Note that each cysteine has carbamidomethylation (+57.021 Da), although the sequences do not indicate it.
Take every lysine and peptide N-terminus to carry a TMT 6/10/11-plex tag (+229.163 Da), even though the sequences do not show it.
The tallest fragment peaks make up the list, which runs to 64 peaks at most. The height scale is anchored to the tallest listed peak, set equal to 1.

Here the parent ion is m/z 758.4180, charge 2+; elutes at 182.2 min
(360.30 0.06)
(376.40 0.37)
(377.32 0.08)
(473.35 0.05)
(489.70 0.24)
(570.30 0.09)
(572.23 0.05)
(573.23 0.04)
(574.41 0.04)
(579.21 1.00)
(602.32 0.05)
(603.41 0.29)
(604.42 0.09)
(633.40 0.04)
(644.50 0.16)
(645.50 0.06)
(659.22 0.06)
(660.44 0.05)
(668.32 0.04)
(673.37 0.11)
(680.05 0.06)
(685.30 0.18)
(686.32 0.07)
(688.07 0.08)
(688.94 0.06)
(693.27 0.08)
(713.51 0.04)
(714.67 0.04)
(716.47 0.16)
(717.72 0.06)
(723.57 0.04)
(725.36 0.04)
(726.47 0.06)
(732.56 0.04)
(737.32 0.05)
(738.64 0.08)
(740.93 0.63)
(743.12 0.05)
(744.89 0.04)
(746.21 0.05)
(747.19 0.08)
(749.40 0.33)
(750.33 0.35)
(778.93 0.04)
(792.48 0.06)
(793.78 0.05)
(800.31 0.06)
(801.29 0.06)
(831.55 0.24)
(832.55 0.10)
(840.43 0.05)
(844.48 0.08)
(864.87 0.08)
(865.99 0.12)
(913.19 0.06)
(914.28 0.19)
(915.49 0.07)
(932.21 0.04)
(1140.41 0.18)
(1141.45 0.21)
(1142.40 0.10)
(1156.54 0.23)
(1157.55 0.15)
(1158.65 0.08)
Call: EM[Oxidation]PFYINK (85%)
Mass error: +0.4 ppm | Intensity explained: 33% | Bond coverage: 3 of 7 | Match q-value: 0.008 | Organism: Mus musculus | Residues whose order the peaks leave open: M2-F4, Y5-N7
Explained peaks: {"376.40": "y1", "579.21": "y7++", "750.33": "b4", "1140.41": "b7", "473.35": "y2-NH3", "603.41": "y3 or b3", "749.40": "precursor-H2O++", "377.32": "y1 iso1"}

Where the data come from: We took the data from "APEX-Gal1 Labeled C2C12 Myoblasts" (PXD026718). organism=Mus musculus. Experimental condition: strain: C2C12; material: myoblast cells; treatment: APEX-galectin-1 proximity labeling; extract: streptavidin enrichment of biotinylated proteins. Digest: trypsin. The fragmentation method was CID, and the measurements were made on Orbitrap Fusion. MS2 resolution: low (0.5 m/z tolerance).